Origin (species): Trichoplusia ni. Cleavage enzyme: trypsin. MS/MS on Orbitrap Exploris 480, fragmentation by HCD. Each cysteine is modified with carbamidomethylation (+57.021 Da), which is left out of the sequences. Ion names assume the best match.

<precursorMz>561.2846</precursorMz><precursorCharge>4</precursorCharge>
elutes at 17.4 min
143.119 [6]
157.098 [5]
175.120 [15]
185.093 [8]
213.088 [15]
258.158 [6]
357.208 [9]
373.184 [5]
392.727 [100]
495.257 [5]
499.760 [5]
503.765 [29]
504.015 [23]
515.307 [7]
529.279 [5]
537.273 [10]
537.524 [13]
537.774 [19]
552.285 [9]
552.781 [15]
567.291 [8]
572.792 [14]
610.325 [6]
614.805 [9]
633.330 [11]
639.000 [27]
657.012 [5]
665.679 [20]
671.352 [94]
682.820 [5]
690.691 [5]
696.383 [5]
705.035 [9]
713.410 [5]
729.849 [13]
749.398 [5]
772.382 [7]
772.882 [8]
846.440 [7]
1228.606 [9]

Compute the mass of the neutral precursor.
2241.109 Da [(m/z − 1.00728) × 4].

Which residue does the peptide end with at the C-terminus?
That is arginine (R).

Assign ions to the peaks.
y1+ +R 175.120
y4+ +PSR 515.307
y4++ 258.158
y6+ +PT 713.410
y6++ 357.208
y7++ +A 392.727
y10++ +SSD 537.273
y11++ +A 572.792
y15++ 772.382
y16+++ +R 567.291
y18+++ +SK 639.000
y19+++ +P 671.352
y19++++ 503.765
y20+++ +T 705.035
b14++ 729.849
y6-NH3+ 696.383
b2-H2O+ 213.088
internal-PS-CO 157.098
internal-PS 185.093
y19++++ isotope 504.015
y15++ isotope 772.882

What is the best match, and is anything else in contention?
(+42.01)-STPSKRPSSQASSDAPTPSRR
Estimated confidence: 99%